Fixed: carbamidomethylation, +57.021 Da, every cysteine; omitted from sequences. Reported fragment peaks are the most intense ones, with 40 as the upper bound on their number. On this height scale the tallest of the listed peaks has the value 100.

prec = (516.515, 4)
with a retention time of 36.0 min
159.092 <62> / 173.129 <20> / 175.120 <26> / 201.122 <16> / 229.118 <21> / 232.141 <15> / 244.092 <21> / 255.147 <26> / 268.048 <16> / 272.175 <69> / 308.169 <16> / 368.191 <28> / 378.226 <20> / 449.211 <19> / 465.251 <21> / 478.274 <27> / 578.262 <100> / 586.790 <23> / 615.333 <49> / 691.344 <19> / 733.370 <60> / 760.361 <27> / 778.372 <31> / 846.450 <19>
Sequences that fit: {"RYEELSLNETNVHFVGR": "very strong"}
Modified residues: none; Elemental formula: C90H139N27O29; Theoretical neutral mass: 2062.0232 Da; Intensity explained: 57%; Bonds covered: 10 of 16; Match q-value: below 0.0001; Protein match: UDP-galactopyranose mutase (CCNA_00465, A0A0H3C4Q9)
What each peak is:
173.129 → int. LS-CO
175.120 → y1
201.122 → int. LS
232.141 → y2
244.092 → int. NE
308.169 → y5²⁺
449.211 → b3
465.251 → y8²⁺
478.274 → y4
578.262 → b4
586.790 → y10²⁺
615.333 → y5
691.344 → b5
760.361 → b6-H2O
778.372 → b6

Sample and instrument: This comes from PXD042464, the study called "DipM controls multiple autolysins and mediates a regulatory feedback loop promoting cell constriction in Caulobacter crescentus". Species of origin: Caulobacter vibrioides. Recorded for this sample: strain: NA1000 derivative; material: cells; extract: anti-FLAG co-immunoprecipitation after formaldehyde crosslinking. Digestion protease: trypsin. Note that the data were acquired on Q Exactive Plus with HCD fragmentation.